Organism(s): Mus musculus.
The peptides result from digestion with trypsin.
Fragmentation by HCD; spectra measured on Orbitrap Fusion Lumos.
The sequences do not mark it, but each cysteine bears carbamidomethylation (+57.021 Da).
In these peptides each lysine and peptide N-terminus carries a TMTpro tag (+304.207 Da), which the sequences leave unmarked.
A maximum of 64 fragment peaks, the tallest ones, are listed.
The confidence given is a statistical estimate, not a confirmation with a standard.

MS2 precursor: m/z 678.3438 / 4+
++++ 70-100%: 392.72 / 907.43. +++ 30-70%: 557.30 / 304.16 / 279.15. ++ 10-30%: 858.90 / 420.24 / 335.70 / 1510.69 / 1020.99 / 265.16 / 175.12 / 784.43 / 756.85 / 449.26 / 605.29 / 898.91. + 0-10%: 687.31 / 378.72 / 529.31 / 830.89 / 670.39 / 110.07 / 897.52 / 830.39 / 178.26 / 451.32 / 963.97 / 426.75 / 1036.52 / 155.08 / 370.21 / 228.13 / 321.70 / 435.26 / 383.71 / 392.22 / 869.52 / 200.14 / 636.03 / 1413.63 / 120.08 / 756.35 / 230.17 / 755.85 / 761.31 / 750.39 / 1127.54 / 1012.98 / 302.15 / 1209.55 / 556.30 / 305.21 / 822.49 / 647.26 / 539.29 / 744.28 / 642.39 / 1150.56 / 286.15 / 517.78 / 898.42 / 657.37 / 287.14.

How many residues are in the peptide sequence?
Length: 21 residues.

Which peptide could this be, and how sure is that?
DHINLPGFCGQNPLRGPNDER 0.99

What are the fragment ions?
b(4)^2 (392.72), y(16)^2 (907.43), b(2) (557.30), y(2) (304.16), b(2)^2 (279.15), y(15)^2 (858.90), b(1) (420.24), b(3)^2 (335.70), y(18)^2 (1020.99), y(1) (175.12), b(4) (784.43), y(13)^2 (756.85), b(5)^2 (449.26), y(16)^3 (605.29), y(16)-NH3^2 (898.91), y(6) (687.31), a(2) (529.31), y(14)^2 13C (830.89), b(3) (670.39), imm(H) (110.07), b(5) (897.52), y(14)^2 (830.39), y(17)^2 (963.97), y(9)-NH3 (1036.52), int(PG) (155.08), int(IN) (228.13), b(4)-H2O^2 (383.71), a(5) (869.52), int(IN-CO) (200.14), imm(F) (120.08), int(PGF) (302.15), intact tag (305.21), int(PGFCGQ) (647.26), b(2)-H2O (539.29), a(3) (642.39), y(10)-NH3 (1150.56), y(2)-H2O (286.15), b(7)-NH3^2 (517.78), y(16)-H2O^2 (898.42), y(2)-NH3 (287.14)

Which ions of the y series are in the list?
y1, y2, y6, y13, y14, y15, y16, y17 and y18.